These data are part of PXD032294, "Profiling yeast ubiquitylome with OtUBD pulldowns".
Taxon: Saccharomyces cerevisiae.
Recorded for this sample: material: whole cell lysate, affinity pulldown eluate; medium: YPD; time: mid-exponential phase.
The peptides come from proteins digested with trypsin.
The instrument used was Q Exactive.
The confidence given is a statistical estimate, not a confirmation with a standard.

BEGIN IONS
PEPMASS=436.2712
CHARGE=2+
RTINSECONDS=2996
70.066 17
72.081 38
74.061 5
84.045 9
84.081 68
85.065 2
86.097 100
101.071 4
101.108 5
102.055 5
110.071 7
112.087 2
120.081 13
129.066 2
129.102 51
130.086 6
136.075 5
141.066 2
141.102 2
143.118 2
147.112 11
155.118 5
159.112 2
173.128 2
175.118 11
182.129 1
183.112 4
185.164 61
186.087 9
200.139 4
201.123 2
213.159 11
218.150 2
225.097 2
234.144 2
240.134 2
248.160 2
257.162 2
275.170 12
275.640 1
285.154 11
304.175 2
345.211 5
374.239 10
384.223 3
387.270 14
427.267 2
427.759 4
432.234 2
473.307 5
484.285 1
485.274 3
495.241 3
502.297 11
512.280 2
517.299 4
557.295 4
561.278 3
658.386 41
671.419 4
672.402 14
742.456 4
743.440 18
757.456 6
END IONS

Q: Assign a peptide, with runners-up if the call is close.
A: KAGLN(deam)IVR
Probability correct: 0.95

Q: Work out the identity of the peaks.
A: 86.097 [immonium L/I] | 84.081 [immonium K-NH3] | 72.081 [immonium V] | 743.440 [y7] | 387.270 [y3] | 672.402 [y6] | 175.118 [y1] | 502.297 [y4] | 101.108 [a1] | 183.112 [b2-NH3] | 427.759 [prec-NH3 2+] | 200.139 [b2] | 485.274 [b5] | 257.162 [b3] | 427.267 [prec-H2O 2+] | 112.087 [immonium R-NH3] | 240.134 [b3-NH3] | 182.129 [b2-H2O] | 484.285 [y4-H2O]

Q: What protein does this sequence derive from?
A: Pyruvate kinase 1 (CDC19, P00549), residues 42 to 49.

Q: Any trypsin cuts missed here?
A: Cleavage was missed after K1, for a total of 1.

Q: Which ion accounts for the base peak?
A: The m/z 86.097 peak is immonium L/I, meaning the immonium ion of leucine or isoleucine.